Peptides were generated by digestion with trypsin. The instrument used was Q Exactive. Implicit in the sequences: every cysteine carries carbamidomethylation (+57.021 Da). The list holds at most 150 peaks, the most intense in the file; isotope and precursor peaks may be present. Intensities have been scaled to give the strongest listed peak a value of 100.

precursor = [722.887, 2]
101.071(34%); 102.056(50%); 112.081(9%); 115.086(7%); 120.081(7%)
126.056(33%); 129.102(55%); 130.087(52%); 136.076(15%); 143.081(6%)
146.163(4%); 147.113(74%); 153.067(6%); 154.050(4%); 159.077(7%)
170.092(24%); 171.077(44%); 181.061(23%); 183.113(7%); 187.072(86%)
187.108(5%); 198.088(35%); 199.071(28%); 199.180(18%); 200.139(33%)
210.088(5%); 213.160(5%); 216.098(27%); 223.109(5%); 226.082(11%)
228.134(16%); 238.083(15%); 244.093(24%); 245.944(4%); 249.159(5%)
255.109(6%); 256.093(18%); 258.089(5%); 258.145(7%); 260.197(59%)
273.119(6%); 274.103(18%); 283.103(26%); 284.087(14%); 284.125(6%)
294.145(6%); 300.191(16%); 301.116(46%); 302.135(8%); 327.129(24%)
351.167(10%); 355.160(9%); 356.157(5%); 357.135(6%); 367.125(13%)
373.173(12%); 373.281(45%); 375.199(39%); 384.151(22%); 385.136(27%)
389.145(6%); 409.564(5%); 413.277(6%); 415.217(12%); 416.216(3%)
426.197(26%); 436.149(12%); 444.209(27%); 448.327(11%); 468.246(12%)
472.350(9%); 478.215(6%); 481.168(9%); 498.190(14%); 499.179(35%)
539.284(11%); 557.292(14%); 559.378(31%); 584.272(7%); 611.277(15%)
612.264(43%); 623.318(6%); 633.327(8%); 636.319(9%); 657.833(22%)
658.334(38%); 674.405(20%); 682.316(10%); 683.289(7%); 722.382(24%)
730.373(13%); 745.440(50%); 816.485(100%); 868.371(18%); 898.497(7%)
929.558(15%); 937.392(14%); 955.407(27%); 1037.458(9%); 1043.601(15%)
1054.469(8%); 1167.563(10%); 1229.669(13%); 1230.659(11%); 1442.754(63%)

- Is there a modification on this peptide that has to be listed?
  None.

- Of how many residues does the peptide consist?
  It has 14 residues.

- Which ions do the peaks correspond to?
    816.485 y_8
  187.072 internal-GE
  147.113 y_1
  260.197 y_2
  129.102 y_1-H2O
  130.087 y_1-NH3
  102.056 Imm-E
  745.440 y_7
  301.116 internal-GEN
  373.281 y_3
  612.264 b_6-NH3
  198.088 b_2-H2O
  499.179 b_5-NH3
  101.071 a_1
  200.139 internal-NI-CO
  559.378 y_5
  199.071 b_2-NH3
  955.407 b_10-H2O
  216.098 b_2
  385.136 b_4-NH3
  283.103 internal-GEN-H2O
  244.093 internal-EN
  384.151 b_4-H2O
  674.405 y_6
  256.093 b_3-NH3
  274.103 internal-SGE
  868.371 b_9-H2O
  228.134 internal-NI
  300.191 internal-SVL
  611.277 b_6-H2O
  929.558 y_9
  1043.601 y_10
  498.190 b_5-H2O
  1229.669 y_12
  373.173 internal-ADSV
  415.217 internal-DSVL
  226.082 internal-EN-H2O
  1167.563 b_12-H2O
  682.316 b_7-H2O
  472.350 y_4
  1054.469 b_11-H2O
  302.135 internal-DSV
  683.289 b_7-NH3
  159.077 internal-GE-CO
  115.086 internal-AA-CO
  143.081 internal-AA
  255.109 b_3-H2O
  284.125 internal-DSV-H2O
  273.119 b_3
  413.277 internal-SVLI
  187.108 internal-SV
  213.160 internal-VL

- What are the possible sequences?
  QSGENIAADSVLIK
Confidence: 0.99

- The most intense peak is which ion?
  The peak at m/z 816.485 comes from y_8, that is, the last 8 residues (AADSVLIK), charge 1+.